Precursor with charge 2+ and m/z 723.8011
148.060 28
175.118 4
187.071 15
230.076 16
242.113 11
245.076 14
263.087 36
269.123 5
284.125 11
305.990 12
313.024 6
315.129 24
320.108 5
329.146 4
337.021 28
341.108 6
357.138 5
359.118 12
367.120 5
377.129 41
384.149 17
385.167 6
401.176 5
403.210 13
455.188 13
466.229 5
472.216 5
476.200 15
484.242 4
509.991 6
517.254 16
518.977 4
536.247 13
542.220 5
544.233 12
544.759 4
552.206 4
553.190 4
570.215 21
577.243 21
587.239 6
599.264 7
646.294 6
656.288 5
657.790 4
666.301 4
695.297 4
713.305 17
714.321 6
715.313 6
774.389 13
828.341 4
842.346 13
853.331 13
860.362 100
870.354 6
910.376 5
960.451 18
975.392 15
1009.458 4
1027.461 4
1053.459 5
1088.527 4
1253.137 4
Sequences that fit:
* GEQR(cit)DPGETVGGDE, confident, 98%
PTMs: citrullination on R4
Chemical formula: C56H87N17O28
Calculated monoisotopic mass: 1445.5906 Da
Mass error: -2.1 ppm
From protein: Caspase-14 (CASP14, P31944)
Protein's organism: Homo sapiens
Measured neutral mass: 1445.588 Da
Stretches of unproven order: P6-E8
What each peak is: 148.06 y1 | 263.09 y2 | 320.11 y3 | 377.13 y4 | 476.20 y5 | 577.24 y6 | 860.36 y9 | 975.39 y10 | 695.30 y13++ | 187.07 b2 | 315.13 b3 | 472.22 b4 | 587.24 b5 | 870.35 b8 | 245.08 y2-H2O | 359.12 y4-H2O | 842.35 y9-H2O | 455.19 b4-NH3 | 570.22 b5-NH3 | 853.33 b8-NH3 | 1053.46 b10-NH3 | 230.08 int GGD | 284.13 int PGE | 329.15 int VGGD | 401.18 int QR(cit)D | 484.24 int PGETV

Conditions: The sample under study is from Homo sapiens. Ions fragmented via HCD.